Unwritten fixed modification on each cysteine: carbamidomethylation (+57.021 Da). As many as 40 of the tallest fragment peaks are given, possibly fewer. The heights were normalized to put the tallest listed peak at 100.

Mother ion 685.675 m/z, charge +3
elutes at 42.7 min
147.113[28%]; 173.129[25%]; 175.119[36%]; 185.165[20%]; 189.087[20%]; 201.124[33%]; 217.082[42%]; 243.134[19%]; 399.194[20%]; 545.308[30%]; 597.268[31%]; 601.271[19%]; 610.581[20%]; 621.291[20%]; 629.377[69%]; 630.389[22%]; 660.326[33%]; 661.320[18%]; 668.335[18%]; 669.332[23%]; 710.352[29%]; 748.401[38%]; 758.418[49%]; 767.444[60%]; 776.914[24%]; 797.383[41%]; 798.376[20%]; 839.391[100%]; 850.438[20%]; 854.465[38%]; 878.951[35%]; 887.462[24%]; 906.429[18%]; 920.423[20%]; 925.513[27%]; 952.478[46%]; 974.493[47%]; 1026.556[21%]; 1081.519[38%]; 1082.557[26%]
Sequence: ILCAMHAGKIYSDREYK 60%
What each peak is:
147.113[28%] y1; 173.129[25%] ?; 175.119[36%] ?; 185.165[20%] ?; 189.087[20%] ?; 201.124[33%] ?; 217.082[42%] ?; 243.134[19%] ?; 399.194[20%] b7^2+; 545.308[30%] ?; 597.268[31%] ?; 601.271[19%] ?; 610.581[20%] ?; 621.291[20%] ?; 629.377[69%] ?; 630.389[22%] ?; 660.326[33%] ?; 661.320[18%] ?; 668.335[18%] ?; 669.332[23%] ?; 710.352[29%] y5; 748.401[38%] ?; 758.418[49%] ?; 767.444[60%] ?; 776.914[24%] ?; 797.383[41%] b7; 798.376[20%] ?; 839.391[100%] ?; 850.438[20%] ?; 854.465[38%] ?; 878.951[35%] ?; 887.462[24%] ?; 906.429[18%] y15-NH3^2+; 920.423[20%] ?; 925.513[27%] ?; 952.478[46%] ?; 974.493[47%] ?; 1026.556[21%] ?; 1081.519[38%] ?; 1082.557[26%] ?

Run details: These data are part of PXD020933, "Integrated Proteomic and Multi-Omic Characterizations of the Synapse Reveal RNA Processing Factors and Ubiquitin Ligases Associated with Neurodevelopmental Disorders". Organisms in this study: Homo sapiens and Mus musculus. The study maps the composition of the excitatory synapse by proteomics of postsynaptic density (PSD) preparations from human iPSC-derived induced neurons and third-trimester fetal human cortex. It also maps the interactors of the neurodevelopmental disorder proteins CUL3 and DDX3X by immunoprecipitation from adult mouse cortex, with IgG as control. The sample: strain: hiPSC-derived induced neurons; material: induced neurons; time: 3 weeks; extract: postsynaptic density fraction. Digestion was done with trypsin. Measured on Q Exactive (HCD).